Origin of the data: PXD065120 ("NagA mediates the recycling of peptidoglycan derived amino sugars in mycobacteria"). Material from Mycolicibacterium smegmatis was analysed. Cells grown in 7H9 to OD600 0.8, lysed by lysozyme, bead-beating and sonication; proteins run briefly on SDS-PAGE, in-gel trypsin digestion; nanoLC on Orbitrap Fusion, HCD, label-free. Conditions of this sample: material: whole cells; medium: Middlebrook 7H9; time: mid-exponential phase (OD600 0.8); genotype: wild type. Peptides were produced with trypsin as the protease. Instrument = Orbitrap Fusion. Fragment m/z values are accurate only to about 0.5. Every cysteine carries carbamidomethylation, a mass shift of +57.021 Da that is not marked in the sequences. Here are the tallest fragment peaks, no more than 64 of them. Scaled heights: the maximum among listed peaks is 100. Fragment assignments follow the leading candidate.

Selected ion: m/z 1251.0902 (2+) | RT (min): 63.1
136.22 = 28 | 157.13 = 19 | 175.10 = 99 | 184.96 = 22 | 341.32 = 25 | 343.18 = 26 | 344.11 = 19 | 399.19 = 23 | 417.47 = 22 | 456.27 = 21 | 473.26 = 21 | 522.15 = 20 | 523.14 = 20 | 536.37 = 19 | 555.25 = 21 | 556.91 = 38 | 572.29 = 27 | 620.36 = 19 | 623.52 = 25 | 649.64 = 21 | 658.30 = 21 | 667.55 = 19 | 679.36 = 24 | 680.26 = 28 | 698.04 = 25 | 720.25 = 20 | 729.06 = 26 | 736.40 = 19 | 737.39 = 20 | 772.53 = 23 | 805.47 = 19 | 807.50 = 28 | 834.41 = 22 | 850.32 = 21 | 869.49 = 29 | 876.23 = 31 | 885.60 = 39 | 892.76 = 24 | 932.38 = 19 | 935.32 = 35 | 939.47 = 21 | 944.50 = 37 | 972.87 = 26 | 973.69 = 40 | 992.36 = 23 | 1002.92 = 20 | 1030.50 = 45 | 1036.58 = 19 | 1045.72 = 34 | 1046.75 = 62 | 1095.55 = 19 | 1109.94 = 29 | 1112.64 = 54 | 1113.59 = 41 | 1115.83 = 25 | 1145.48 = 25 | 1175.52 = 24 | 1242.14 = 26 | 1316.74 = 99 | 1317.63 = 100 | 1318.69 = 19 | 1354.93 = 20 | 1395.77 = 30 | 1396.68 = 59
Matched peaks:
136.22	immonium Y
157.13	y1-H2O
175.10	y1
679.36	y5
807.50	y6
944.50	y7
1030.50	y17^2
1095.55	y9-NH3
1112.64	y9
1113.59	y9+i
1175.52	a11
1242.14	precursor-H2O^2
1395.77	y11
Best match: VLNDDGAYEEPWPAHKELFDR
Probability: 0.99
PTMs: none
Share of listed intensity explained: 25%
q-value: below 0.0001
Protein's organism: Mycolicibacterium smegmatis
Precursor neutral mass: 2500.166 Da
Order taken from the database: V1-D4, D5-E10, P11-W12, P13-A14, E17-D20